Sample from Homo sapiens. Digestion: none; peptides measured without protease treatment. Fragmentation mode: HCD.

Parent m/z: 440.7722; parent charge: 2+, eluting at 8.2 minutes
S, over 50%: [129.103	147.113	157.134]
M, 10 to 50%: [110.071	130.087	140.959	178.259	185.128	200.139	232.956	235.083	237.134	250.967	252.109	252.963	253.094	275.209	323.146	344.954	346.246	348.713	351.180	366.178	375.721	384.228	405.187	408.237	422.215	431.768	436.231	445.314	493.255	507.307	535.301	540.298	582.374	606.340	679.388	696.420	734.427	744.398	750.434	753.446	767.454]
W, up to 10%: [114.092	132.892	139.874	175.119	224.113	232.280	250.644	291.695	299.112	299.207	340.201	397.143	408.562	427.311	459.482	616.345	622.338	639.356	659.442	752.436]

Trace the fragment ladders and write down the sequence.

The precursor is at m/z 440.7722, its charge is 2+, and its neutral mass is 879.530 Da.

y series (read from the C-terminus; start 19.018, water plus a proton):
y1 147.113: +128.095 = K
y2 275.209: +128.096 = K
y3 346.246: +71.037 = A
y4 445.314: +99.068 = V
y5 582.374: +137.060 = H
y6 696.420: +114.046 = N
y7 767.454: +71.034 = A
Final y -> MH+: 113.08 = L/I

Start at 1.007 (a proton) and follow the b series from the N-terminus:
b2 185.128: +184.121 = perhaps A + L/I (order unknown)
b4 436.231: +251.103 = perhaps H + N (order unknown)
b5 535.301: +99.070 = V
b6 606.340: +71.039 = A
b7 734.427: +128.087 = K
Step from the final b ion to the whole peptide (MH+ - H2O): 128.10 = K

Match: LANHVAKK, calculated mass 879.529 Da. These steps cannot tell L from I.

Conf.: 99%
What each peak is: y1-H2O at 129.103 | y1 at 147.113 | a2 at 157.134 | y7++ at 384.228 | y7 at 767.454 | y1-NH3 at 130.087 | b2 at 185.128 | y5 at 582.374 | y6 at 696.420 | b5 at 535.301 | y3 at 346.246 | a4 at 408.237 | y6++ at 348.713 | b4 at 436.231 | b6 at 606.340 | y4 at 445.314 | immonium H at 110.071 | internal NH at 252.109 | internal ANHV at 422.215 | internal NHV at 351.180 | internal ANH at 323.146 | a5 at 507.307 | parent-H2O++ at 431.768 | y2 at 275.209 | internal HV at 237.134 | y7-NH3 at 750.434 | internal AK at 200.139 | y7-NH3++ at 375.721 | b7 at 734.427 | y6-NH3 at 679.388 | internal NH-CO at 224.113 | internal VAK at 299.207 | y6-NH3++ at 340.201 | y5++ at 291.695